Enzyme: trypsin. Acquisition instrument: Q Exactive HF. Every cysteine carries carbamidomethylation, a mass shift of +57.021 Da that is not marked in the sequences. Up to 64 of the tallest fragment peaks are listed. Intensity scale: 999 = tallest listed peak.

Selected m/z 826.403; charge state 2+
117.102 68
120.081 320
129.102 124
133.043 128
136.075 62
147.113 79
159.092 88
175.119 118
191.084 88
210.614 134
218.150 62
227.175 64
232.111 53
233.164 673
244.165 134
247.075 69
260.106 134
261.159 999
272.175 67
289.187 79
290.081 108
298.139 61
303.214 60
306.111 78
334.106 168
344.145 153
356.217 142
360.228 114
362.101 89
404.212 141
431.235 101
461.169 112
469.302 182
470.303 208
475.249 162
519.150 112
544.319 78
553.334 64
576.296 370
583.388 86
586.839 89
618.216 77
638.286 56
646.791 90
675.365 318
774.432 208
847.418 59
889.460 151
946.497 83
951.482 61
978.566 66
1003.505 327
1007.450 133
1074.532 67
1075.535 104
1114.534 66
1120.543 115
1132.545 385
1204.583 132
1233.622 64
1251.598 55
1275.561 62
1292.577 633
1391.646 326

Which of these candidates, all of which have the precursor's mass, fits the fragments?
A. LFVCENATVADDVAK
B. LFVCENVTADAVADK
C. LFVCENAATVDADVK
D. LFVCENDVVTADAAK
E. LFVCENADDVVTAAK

D: LFVCENDVVTADAAK. Ion types: b and y; matched: 10 for A, 9 for B, 9 for C, 16 for D and 11 for E.

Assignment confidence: 99%
Peak annotations:
F immonium 120.08
y1-H2O 129.10
C(cam) immonium 133.04
y1 147.11
y2 218.15
int(VC-CO) 232.11
a2 233.16
int(VC) 260.11
b2 261.16
y3 289.19
int(CE) 290.08
b3 360.23
y4 404.21
y5 475.25
int(CEND) 519.15
y6 576.30
y12++ 646.79
y7 675.37
y8 774.43
y9 889.46
y10 1003.51
y11-H2O 1114.53
y11 1132.55
y12 1292.58
y13 1391.65
Looks chimeric with: SMDLEECQIIQQR/2 at m/z 825.38, with y1 175.12, b3 334.11, y3 431.24, y4 544.32, y8 1074.53